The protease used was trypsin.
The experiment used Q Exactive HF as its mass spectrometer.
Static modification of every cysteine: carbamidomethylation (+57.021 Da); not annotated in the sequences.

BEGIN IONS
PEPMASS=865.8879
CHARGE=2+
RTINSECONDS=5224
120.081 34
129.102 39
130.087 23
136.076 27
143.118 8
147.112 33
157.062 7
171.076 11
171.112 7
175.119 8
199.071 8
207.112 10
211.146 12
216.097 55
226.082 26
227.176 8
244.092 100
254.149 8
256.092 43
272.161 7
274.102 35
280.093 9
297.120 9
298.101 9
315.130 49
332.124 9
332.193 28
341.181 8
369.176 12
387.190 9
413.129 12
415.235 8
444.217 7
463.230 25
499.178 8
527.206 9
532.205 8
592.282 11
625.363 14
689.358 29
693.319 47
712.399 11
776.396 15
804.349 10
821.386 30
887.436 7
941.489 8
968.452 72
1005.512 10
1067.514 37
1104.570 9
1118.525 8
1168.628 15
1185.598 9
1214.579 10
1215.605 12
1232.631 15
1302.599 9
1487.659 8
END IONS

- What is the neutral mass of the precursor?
  1729.761 Da. Working: subtract the proton mass 1.00728 from the m/z, then multiply by 2.

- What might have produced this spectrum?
  NEADSFVFQTENAMK
Confidence: 99%

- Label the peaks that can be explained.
  y1+ 147.112
y4+ 463.230
y5+ 592.282
y6+ 693.319
y7+ 821.386
y8+ 968.452
y9+ 1067.514
y10+ 1214.579
y13+ 1487.659
b2+ 244.092
b3+ 315.130
y1-H2O+ 129.102
y1-NH3+ 130.087
y7-NH3+ 804.349
b2-H2O+ 226.082
b3-H2O+ 297.120
b3-NH3+ 298.101
b4-NH3+ 413.129
b5-H2O+ 499.178
a2+ 216.097
ADS-H2O internal 256.092
ADS internal 274.102
immonium F 120.081

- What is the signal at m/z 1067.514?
  m/z 1067.514 is due to y9+, that is, the last 9 residues (VFQTENAMK), charge 1+.

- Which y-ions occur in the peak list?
  y1, y4, y5, y6, y7, y8, y9, y10 and y13.